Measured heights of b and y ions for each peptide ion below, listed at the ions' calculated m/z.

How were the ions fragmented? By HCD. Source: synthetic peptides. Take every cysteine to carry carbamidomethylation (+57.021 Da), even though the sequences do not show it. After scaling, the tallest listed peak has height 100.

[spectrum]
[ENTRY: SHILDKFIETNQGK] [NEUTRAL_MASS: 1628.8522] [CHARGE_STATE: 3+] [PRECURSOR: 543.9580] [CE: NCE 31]
147.11/6 (y1)
204.13/9 (y2)
225.10/100 (b2)
332.19/5 (y3)
338.18/34 (b3)
347.70/1 (b6^2)
395.21/3 (y7^2)
421.23/11 (b7^2)
446.24/7 (y4)
451.27/8 (b4)
468.74/1 (y8^2)
477.77/5 (b8^2)
532.79/8 (y9^2)
542.30/2 (b9^2)
547.28/27 (y5)
566.29/13 (b5)
590.30/6 (y10^2)
592.82/1 (b10^2)
646.85/17 (y11^2)
649.84/2 (b11^2)
676.33/47 (y6)
694.39/10 (b6)
703.39/30 (y12^2)
713.87/1 (b12^2)
742.38/1 (b13^2)
771.92/1 (y13^2)
789.41/27 (y7)
841.46/5 (b7)
936.48/12 (y8)
954.54/1 (b8)
1064.57/1 (y9)
1083.58/1 (b9)
1179.60/3 (y10)
1292.68/1 (y11)

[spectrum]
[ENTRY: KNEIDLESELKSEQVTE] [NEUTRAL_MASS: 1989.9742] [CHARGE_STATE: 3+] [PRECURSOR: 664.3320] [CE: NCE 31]
148.06/64 (y1)
243.14/5 (b4^2)
243.15/5 (b2)
249.11/100 (y2)
348.18/2 (y3)
372.19/6 (b3)
476.24/1 (y4)
485.27/9 (b4)
600.30/32 (b5)
650.34/2 (b11^2)
693.86/4 (b12^2)
696.35/4 (y12^2)
713.38/19 (b6)
758.38/11 (b13^2)
820.40/6 (y7)
822.41/19 (b14^2)
842.43/17 (b7)
871.94/8 (b15^2)
929.46/6 (b8)
933.49/3 (y8)
1058.50/12 (b9)
1171.58/19 (b10)
1299.68/3 (b11)
1515.75/2 (b13)

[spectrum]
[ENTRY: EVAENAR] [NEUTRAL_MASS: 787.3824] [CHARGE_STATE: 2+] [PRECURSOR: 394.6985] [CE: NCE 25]
175.12/8 (y1)
229.12/4 (b2)
246.16/7 (y2)
280.64/30 (y5^2)
360.20/50 (y3)
489.24/38 (y4)
560.28/100 (y5)

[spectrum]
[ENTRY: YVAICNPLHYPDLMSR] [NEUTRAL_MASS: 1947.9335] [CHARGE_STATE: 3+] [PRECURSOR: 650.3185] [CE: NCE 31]
175.12/4 (y1)
262.15/1 (y2)
263.14/33 (b2)
334.18/13 (b3)
359.68/1 (y6^2)
393.19/2 (y3)
447.26/1 (b4)
506.28/15 (y4)
509.74/7 (y8^2)
566.28/2 (y9^2)
614.81/15 (y10^2)
621.30/2 (y5)
671.83/7 (y11^2)
718.36/29 (y6)
721.33/1 (b6)
751.85/32 (y12^2)
808.39/17 (y13^2)
843.91/100 (y14^2)
844.40/65 (b14^2)
881.42/24 (y7)
893.44/12 (y15^2)
1018.48/18 (y8)
1131.56/3 (y9)
1228.61/11 (y10)
1342.66/2 (y11)
1502.69/1 (y12)

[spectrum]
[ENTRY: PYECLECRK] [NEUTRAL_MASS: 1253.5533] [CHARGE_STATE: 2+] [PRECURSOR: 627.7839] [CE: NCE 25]
147.11/7 (y1)
261.12/54 (b2)
303.21/8 (y2)
390.17/40 (b3)
433.20/3 (y6^2)
463.24/30 (y3)
497.73/44 (y7^2)
550.20/19 (b4)
554.73/21 (b8^2)
579.26/79 (y8^2)
592.29/29 (y4)
663.28/11 (b5)
705.37/21 (y5)
792.32/14 (b6)
865.40/58 (y6)
952.35/2 (b7)
994.44/100 (y7)
1108.46/8 (b8)
1157.51/29 (y8)

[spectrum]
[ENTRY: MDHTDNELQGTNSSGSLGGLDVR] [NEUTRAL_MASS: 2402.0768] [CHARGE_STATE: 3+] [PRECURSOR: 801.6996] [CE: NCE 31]
175.12/20 (y1)
274.19/100 (y2)
365.22/6 (y7^2)
384.13/12 (b3)
389.21/8 (y3)
422.15/6 (b7^2)
478.69/3 (b8^2)
485.18/7 (b4)
502.30/3 (y4)
559.32/22 (y5)
600.21/9 (b5)
616.34/79 (y6)
714.25/11 (b6)
729.43/25 (y7)
816.46/18 (y8)
843.29/51 (b7)
873.48/47 (y9)
956.38/32 (b8)
960.51/37 (y10)
1047.54/25 (y11)
1084.44/16 (b9)
1161.59/16 (y12)
1242.51/4 (b11)
1319.66/11 (y14)
1356.55/2 (b12)

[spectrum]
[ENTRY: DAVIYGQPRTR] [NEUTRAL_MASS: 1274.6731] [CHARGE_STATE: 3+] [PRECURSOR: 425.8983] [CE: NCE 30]
175.12/5 (y1)
187.07/23 (b2)
265.16/2 (y4^2)
276.17/1 (y2)
286.14/9 (b3)
329.19/1 (y5^2)
357.70/12 (y6^2)
399.22/1 (b4)
439.24/78 (y7^2)
495.78/100 (y8^2)
529.32/5 (y4)
545.31/36 (y9^2)
657.38/1 (y5)
714.40/4 (y6)
877.46/4 (y7)

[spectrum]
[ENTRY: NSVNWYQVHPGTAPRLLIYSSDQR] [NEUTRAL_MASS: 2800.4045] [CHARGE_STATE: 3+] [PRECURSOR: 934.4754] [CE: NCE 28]
175.12/6 (y1)
202.08/14 (b2)
301.15/18 (b3)
303.18/73 (y2)
415.19/13 (b4)
601.27/11 (b5)
764.34/6 (b6)
788.93/6 (y14^2)
837.45/100 (y15^2)
892.39/7 (b7)
905.98/72 (y16^2)
955.52/32 (y17^2)
991.46/8 (b8)
1019.55/45 (y18^2)
1101.08/66 (y19^2)
1128.52/13 (b9)
1194.12/22 (y20^2)
1250.12/25 (b22^2)
1251.14/57 (y21^2)

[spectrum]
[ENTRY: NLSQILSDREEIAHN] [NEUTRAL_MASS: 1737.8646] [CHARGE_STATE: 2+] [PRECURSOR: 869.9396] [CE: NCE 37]
133.06/8 (y1)
228.13/100 (b2)
270.12/93 (y2)
315.17/19 (b3)
341.16/28 (y3)
443.22/14 (b4)
454.24/4 (y4)
556.31/10 (b5)
583.28/3 (y5)
756.38/7 (y13^2)
868.43/18 (y7)
871.45/3 (b8)
983.45/3 (y8)
1027.55/9 (b9)
1070.49/30 (y9)
1156.60/6 (b10)
1183.57/39 (y10)
1285.64/44 (b11)
1296.65/18 (y11)
1398.72/14 (b12)
1424.71/14 (y12)
1469.76/40 (b13)
1511.74/17 (y13)

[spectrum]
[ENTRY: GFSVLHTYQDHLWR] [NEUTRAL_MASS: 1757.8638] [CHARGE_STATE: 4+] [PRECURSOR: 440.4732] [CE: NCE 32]
175.12/51 (y1)
205.10/36 (b2)
306.17/28 (y4^2)
361.20/59 (y2)
419.20/100 (y9^3)
427.72/10 (y6^2)
456.90/30 (y10^3)
474.28/84 (y3)
489.92/7 (y11^3)
509.25/18 (y7^2)
518.93/44 (y12^3)
559.77/67 (y8^2)
611.34/58 (y4)
628.30/62 (y9^2)
684.84/31 (y10^2)
726.37/41 (y5)
854.43/42 (y6)
1017.49/35 (y7)
1118.54/54 (y8)

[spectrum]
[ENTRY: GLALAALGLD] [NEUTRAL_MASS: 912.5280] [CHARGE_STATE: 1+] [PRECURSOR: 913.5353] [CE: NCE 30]
171.11/11 (b2)
242.15/47 (b3)
247.13/9 (y2)
304.15/10 (y3)
355.23/33 (b4)
417.23/9 (y4)
426.27/59 (b5)
488.27/8 (y5)
497.31/100 (b6)
559.31/3 (y6)
610.39/15 (b7)
667.41/29 (b8)
780.50/5 (b9)

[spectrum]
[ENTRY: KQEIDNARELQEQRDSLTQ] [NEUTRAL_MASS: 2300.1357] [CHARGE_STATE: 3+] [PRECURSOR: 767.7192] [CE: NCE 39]
147.08/33 (y1)
248.12/17 (y2)
257.16/22 (b2)
386.20/10 (b3)
719.37/19 (y6)
751.88/7 (y12^2)
787.40/15 (y13^2)
791.89/6 (b13^2)
844.42/100 (y14^2)
847.43/46 (y7)
901.93/29 (y15^2)
958.48/50 (y16^2)
976.47/12 (y8)
1023.00/75 (y17^2)
1078.04/17 (b18^2)
1087.03/31 (y18^2)
1104.53/11 (y9)
1217.61/16 (y10)
1346.65/9 (y11)